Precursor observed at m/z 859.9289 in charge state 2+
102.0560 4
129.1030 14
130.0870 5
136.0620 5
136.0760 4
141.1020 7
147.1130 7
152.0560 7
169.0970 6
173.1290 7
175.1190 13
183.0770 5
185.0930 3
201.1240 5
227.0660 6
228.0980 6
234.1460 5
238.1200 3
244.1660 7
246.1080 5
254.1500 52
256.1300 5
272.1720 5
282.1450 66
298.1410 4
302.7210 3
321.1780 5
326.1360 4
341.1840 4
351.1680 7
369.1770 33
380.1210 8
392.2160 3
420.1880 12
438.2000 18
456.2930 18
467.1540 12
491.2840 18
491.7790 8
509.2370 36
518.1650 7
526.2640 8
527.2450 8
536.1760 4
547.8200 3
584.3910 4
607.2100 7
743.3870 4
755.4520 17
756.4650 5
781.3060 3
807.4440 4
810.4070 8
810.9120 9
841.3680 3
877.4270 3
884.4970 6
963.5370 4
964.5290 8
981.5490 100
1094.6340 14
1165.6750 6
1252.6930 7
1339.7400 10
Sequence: (ac)-AS(ph)VSSALPEGNKPALR, probability 98%
Mass error: +1.9 ppm; Explained intensity: 56%; Backbone bonds with an ion: 10 of 15; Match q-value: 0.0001; Species: Neurospora crassa; Residues the ladder does not order: A1-V3, G10-N11, P13-L15
Peak annotations: 175.1190: y1 | 456.2930: y4 | 584.3910: y5 | 755.4520: y7 | 884.4970: y8 | 981.5490: y9 | 1094.6340: y10 | 547.8200: y10^2 | 1165.6750: y11 | 1252.6930: y12 | 1339.7400: y13 | 380.1210: b3 | 467.1540: b4 | 963.5370: y9-H2O | 964.5290: y9-NH3 | 183.0770: b2-H3PO4 | 282.1450: b3-H3PO4 | 369.1770: b4-H3PO4 | 536.1760: b5-H2O | 527.2450: b6-H3PO4 | 607.2100: b6-H2O | 141.1020: internal-PA-CO | 169.0970: internal-PA | 228.0980: internal-SSA-H2O | 246.1080: internal-SSA | 526.2640: internal-PEGNK | 102.0560: immonium E

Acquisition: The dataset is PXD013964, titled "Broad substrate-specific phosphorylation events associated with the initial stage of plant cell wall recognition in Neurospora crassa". The material is from Neurospora crassa. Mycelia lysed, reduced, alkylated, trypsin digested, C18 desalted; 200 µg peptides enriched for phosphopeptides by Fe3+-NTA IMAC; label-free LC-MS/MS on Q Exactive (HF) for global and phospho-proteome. Recorded for this sample: strain: FGSC 2489; genotype: wild type; medium: Vogel's salts, pre-grown on 2% sucrose; treatment: D-xylose; dose: 2 mM; time: 2 minute; extract: IMAC phosphopeptide enrichment. Digestion: trypsin.